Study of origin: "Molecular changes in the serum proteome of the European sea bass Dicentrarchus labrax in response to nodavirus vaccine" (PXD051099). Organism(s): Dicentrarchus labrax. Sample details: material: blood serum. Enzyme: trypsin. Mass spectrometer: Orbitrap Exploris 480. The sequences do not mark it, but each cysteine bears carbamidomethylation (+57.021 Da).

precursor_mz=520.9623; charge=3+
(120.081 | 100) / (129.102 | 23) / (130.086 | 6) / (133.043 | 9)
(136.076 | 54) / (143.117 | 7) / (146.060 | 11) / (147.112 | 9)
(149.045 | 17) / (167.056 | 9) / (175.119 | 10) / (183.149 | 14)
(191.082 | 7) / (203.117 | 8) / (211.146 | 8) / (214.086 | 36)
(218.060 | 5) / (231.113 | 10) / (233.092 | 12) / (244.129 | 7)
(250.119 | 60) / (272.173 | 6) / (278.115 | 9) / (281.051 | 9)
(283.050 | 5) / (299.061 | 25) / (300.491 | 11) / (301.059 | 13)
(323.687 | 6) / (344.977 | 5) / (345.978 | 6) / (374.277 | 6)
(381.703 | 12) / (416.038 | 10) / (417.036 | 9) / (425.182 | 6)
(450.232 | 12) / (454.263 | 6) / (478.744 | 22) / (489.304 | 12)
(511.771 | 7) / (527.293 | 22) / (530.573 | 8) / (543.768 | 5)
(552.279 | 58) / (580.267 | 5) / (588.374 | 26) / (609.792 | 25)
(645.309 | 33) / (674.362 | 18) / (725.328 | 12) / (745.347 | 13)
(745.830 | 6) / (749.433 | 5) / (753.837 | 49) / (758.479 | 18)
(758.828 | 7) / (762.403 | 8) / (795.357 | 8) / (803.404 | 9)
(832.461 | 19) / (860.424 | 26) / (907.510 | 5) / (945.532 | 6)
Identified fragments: 147.11 y1 +K, 374.28 y3 +KV, 489.30 y4 +D, 588.37 y5 +V, 758.48 y7 +GI, 527.29 b4, 674.36 b5 +F, 803.40 b6 +E, 860.42 b7 +G, 129.10 y1-H2O, 130.09 y1-NH3, 478.74 b8-NH3²⁺, 120.08 Imm-F
Putative IDs:
- IREQFEGIVDKVK 99%
Mass error: -1.3 ppm | Matched intensity: 29% | Backbone bonds with an ion: 8 of 12 | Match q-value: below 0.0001 | Measured neutral mass: 1559.865 Da | Order taken from the database: I1-Q4, K11-V12